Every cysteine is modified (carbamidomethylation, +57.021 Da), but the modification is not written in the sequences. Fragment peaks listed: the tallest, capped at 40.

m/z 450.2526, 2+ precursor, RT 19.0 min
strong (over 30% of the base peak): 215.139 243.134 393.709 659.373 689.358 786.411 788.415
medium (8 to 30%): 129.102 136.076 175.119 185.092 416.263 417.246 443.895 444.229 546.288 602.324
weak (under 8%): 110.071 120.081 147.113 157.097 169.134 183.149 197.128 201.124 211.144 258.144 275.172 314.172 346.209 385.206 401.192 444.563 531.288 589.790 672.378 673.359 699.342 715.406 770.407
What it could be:
* IPSADQIR [secure, 99%]
Modified residues: none; Calculated mass: 898.4872 Da; Intensity explained: 43%; Bonds covered: 6 of 7; Source protein: Protein ERGIC-53 (Lman1, Q9D0F3); Taxon: Mus musculus; Stretches of unproven order: Q6-I7
Marked peaks:
175.119,y1 +R
416.263,y3 +QI
531.288,y4 +D
602.324,y5 +A
689.358,y6 +S
786.411,y7 +P
393.709,y7++
211.144,b2 +IP
183.149,a2
157.097,internal PS-CO
185.092,internal PS

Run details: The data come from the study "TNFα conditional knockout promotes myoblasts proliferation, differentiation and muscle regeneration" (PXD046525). In terms of species, the sample is from Mus musculus. Experimental condition: material: primary myoblasts; genotype: floxed control (Tnf flox); time: 2 days differentiation; extract: cytoplasmic protein fraction. Digestion of the proteins employed trypsin. Mass spectrometer Orbitrap Exploris 480, fragmentation HCD.